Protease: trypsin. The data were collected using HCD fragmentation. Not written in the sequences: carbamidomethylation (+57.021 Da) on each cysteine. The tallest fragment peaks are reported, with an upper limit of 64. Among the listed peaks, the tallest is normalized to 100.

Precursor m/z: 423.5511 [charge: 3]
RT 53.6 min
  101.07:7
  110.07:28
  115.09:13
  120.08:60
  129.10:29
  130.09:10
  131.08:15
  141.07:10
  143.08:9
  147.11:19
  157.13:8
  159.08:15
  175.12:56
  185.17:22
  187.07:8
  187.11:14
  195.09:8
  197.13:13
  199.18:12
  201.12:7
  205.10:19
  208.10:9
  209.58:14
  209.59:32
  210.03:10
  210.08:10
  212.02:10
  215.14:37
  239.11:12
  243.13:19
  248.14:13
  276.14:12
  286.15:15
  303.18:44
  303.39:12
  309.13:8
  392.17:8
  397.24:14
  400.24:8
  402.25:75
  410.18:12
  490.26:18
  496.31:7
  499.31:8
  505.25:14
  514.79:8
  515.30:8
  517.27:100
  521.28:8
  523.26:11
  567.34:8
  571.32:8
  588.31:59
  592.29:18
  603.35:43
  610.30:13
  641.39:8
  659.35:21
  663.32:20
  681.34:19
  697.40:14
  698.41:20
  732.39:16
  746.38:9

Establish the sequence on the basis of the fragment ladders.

For the precursor at m/z 423.5511 in charge state 3+, the neutral mass is 1267.631 Da.

Reading the y ions from the C-terminus, with water plus a proton (19.018) as the start:
y1 175.12: +156.10 = R
y2 303.18: +128.06 = Q
y3 402.25: +99.07 = V
y4 517.27: +115.02 = D
y5 588.31: +71.04 = A
y6 659.35: +71.04 = A
y7 746.38: +87.03 = S
Mass difference, last y ion to MH+: 522.26 = residues not identified by this step

We read the b series from the N-terminus, starting from a proton (1.007):
b 309.13: +308.12 = residues not identified by this step
b 410.18: +101.05 = T
b 523.26: +113.08 = L/I
b 610.30: +87.04 = S
b 681.34: +71.04 = A

Combined: <gap 308.12>TLSAADVQR. These steps give only the mass of each gap. L stands for leucine or isoleucine, which have the same mass.

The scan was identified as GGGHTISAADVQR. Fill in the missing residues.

GGGH accounts for the 308.12 gap (calc. 308.123).
The peptide's calculated mass is 1267.627 Da.

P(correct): 99%
Peak identities: y4 = 517.27, y3 = 402.25, y5 = 588.31, y1 = 175.12, y2 = 303.18, int. TI = 215.14, imm. H = 110.07, y6 = 659.35, b8-H2O = 663.32, b8 = 681.34, b7-H2O = 592.29, int. SA = 159.08, y2-NH3 = 286.15, int. SA-CO = 131.08, b6-H2O = 505.25, int. TI-H2O = 197.13, b7 = 610.30, int. AA-CO = 115.09, b5 = 410.18, int. HT = 239.11, b6 = 523.26, int. SA-H2O = 141.07, int. AA = 143.08, y7 = 746.38, int. AD = 187.07, int. GH = 195.09, b5-H2O = 392.17, b4 = 309.13, imm. Q = 101.07, int. IS = 201.12